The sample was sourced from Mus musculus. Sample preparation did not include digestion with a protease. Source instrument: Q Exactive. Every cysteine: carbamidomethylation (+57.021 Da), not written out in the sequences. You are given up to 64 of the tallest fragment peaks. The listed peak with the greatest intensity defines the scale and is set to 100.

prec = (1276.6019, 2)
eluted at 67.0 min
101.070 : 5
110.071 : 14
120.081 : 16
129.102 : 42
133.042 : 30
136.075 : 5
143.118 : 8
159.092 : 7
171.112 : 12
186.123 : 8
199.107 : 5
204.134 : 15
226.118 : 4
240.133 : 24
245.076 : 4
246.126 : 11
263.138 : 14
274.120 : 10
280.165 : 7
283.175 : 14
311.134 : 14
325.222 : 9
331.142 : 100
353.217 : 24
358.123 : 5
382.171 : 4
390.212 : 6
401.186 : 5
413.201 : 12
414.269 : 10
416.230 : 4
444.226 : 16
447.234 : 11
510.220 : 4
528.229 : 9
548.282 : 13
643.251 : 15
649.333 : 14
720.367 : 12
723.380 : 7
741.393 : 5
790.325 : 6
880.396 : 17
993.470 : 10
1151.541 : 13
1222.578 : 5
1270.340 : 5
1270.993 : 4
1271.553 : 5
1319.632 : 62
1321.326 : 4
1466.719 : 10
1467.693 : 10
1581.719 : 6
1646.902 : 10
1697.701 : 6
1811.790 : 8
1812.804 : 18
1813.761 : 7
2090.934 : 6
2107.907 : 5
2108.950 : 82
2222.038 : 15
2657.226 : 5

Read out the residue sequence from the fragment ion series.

Precursor at m/z 1276.6019 and 2+, hence neutral mass 2551.189 Da.

y series read C-terminus first; origin at water plus a proton (19.018):
y2 204.134: +185.116 = a gap (could be G + K, in either order)
y3 390.212: +186.078 = W
y4 447.234: +57.022 = G
y5 548.282: +101.048 = T
y6 649.333: +101.051 = T
y7 720.367: +71.034 = A
y8 880.396: +160.029 = C(+57.02)
y9 993.470: +113.074 = L/I
y11 1151.541: +158.071 = a gap (could be A + S, or G + T, in either order)
y12 1222.578: +71.037 = A
y13 1319.632: +97.054 = P
y14 1466.719: +147.087 = F
y? 1811.790: +345.071 = a gap, left open
y? 2108.950: +297.160 = a gap, left open
y? 2222.038: +113.088 = L/I
From the final y ion to the whole peptide (MH+): 330.16 = a gap, left open

With a proton (1.007) as the starting point, the b ladder from the N-terminus reads:
b2 171.112: +170.105 = a gap (could be A + V, or G + L/I, in either order)
b3 331.142: +160.030 = C(+57.02)
b4 444.226: +113.084 = L/I
b? 741.393: +297.167 = a gap, left open

Sequence with mass gaps: {170.105}CL{297.167}{345.071}FPA{158.071}LCATTGW{185.116}. I and L are not distinguished.

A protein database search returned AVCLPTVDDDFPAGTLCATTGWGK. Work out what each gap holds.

AV accounts for the 170.105 gap (calc. 170.106).
PTV accounts for the 297.167 gap (calc. 297.169).
DDD accounts for the 345.071 gap (calc. 345.081).
GT accounts for the 158.071 gap (calc. 158.069).
GK accounts for the 185.116 gap (calc. 185.116).
The peptide's calculated mass is 2551.172 Da.

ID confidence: 0.90
Ions assigned: immonium F at 120.081; y1-H2O at 129.102; immonium C(cam) at 133.042; a2 at 143.118; immonium W at 159.092; b2 at 171.112; y2-H2O at 186.123; int PT at 199.107; y2 at 204.134; int PAG at 226.118; int CL-CO at 246.126; int CL at 274.120; b3 at 331.142; y3 at 390.212; int PTVD at 413.201; a4 at 416.230; b4 at 444.226; y4 at 447.234; int PTVDD at 528.229; y5 at 548.282; int PTVDDD at 643.251; y6 at 649.333; y7 at 720.367; b7-H2O at 723.380; b7 at 741.393; y8 at 880.396; y9 at 993.470; y11 at 1151.541; y12 at 1222.578; y13 at 1319.632; y14 at 1466.719; y15 at 1581.719; y17 at 1811.790; y20-H2O at 2090.934; y20 at 2108.950; y21 at 2222.038